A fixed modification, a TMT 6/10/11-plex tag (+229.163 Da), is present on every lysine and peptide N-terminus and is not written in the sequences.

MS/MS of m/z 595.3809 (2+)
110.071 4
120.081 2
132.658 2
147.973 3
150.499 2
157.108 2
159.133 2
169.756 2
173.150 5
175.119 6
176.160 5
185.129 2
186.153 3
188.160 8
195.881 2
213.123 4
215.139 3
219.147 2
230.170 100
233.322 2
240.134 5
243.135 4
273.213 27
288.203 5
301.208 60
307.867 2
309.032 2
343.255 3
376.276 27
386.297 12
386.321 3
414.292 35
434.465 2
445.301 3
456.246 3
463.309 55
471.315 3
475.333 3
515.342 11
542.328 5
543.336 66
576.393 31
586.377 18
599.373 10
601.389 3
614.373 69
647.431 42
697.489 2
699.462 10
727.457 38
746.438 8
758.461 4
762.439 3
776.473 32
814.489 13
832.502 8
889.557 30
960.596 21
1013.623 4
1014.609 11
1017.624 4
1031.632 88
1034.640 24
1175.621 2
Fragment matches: {"y1+": 376.276, "y2+": 463.309, "y3+": 576.393, "y4+": 647.431, "y5+": 776.473, "y6+": 889.557, "b1+": 301.208, "b2+": 414.292, "b3+": 543.336, "b4+": 614.373, "b5+": 727.457, "b6+": 814.489, "y2-H2O+": 445.301, "y5-H2O+": 758.461, "a1+": 273.213, "a2+": 386.297, "a3+": 515.342, "a5+": 699.462, "precursor-H2O++": 586.377, "internal AI": 185.129, "internal LE-CO": 215.139, "internal LE": 243.135, "cleaved tag": 230.170}
Candidates, best first:
* ALEAISK: 0.80
* ALEALSK: 0.20
I/L variants: identical fragment masses.

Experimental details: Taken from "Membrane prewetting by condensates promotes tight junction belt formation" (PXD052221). The sample was obtained from Canis lupus familiaris. The proteins were cleaved with trypsin. These spectra were measured on Orbitrap Fusion Lumos.